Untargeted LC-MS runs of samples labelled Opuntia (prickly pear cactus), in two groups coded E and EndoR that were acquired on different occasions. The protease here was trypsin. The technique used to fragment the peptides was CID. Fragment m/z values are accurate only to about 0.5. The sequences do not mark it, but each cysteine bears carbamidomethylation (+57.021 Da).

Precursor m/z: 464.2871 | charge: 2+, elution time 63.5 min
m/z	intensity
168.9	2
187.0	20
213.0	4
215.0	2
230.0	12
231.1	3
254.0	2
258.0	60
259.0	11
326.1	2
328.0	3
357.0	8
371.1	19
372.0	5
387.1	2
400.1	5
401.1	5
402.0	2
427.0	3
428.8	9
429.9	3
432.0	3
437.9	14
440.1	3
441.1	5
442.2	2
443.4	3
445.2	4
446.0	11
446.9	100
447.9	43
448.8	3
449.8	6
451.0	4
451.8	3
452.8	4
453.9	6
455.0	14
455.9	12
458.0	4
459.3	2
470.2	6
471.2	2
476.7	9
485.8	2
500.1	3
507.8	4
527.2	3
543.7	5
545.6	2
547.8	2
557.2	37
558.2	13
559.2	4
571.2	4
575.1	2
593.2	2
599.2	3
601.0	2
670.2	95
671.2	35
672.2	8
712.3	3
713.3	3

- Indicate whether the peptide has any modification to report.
  Negative.

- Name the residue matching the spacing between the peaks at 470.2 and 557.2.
  Taking the difference yields 87.0, in agreement with serine (S), residue mass 87.0.

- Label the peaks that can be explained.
  230.0 → a2
258.0 → b2
357.0 → y3
371.1 → b3
372.0 → b3 isotope
428.8 → y7^2
440.1 → b4-18
455.0 → parent-18^2
470.2 → y4
471.2 → y4 isotope
557.2 → y5
558.2 → y5 isotope
571.2 → b5
670.2 → y6
671.2 → y6 isotope

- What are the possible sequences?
  AWLSLPIK
Assignment confidence: 95%